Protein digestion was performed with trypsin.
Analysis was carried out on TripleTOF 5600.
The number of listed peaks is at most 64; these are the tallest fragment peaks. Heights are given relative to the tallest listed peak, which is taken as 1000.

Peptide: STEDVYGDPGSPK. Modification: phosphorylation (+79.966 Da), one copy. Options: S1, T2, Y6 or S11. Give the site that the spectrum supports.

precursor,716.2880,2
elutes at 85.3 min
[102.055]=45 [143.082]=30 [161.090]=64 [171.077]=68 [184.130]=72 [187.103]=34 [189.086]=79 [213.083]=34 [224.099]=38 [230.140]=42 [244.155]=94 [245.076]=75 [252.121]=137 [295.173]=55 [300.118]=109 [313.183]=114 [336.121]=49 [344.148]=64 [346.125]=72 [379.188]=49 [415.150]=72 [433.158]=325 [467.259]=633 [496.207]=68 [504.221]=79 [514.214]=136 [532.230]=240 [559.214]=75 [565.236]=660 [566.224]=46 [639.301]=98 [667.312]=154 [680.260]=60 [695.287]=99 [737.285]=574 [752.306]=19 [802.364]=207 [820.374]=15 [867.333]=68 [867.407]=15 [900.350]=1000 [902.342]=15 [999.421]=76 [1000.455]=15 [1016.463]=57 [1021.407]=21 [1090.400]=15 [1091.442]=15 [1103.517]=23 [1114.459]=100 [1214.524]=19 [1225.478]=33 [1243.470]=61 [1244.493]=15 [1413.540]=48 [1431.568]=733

The observation of y5 at 565.236, b6 at 695.287 and y7 at 737.285 is consistent with S11 and inconsistent with Y6. Looking at y5 at 565.236, y7 at 737.285 and y8 at 900.350, the match is with S11, not with T2. S11 fits y5 at 565.236, y7 at 737.285 and y8 at 900.350; the alternative, S1, fails to. The site of modification is S11; the peptide is STEDVYGDPGS(+79.97)PK.

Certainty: very strong, 99%
Peaks accounted for: imm(E) = 102.055 | a2 = 161.090 | b2-H2O = 171.077 | b2 = 189.086 | internal-ED = 245.076 | b3-H2O = 300.118 | y3-H3PO4 = 313.183 | internal-TED = 346.125 | b4-H2O = 415.150 | b4 = 433.158 | y5-H3PO4 = 467.259 | b5-H2O = 514.214 | b5 = 532.230 | y5 = 565.236 | y7-H3PO4 = 639.301 | y6 = 680.260 | b6 = 695.287 | y7 = 737.285 | b7 = 752.306 | y8-H3PO4 = 802.364 | b8 = 867.333 | y8 = 900.350 | y9 = 999.421 | y10-H3PO4 = 1016.463 | b10 = 1021.407 | y10 = 1114.459 | y11-H2O = 1225.478 | y11 = 1243.470 | prec = 1431.568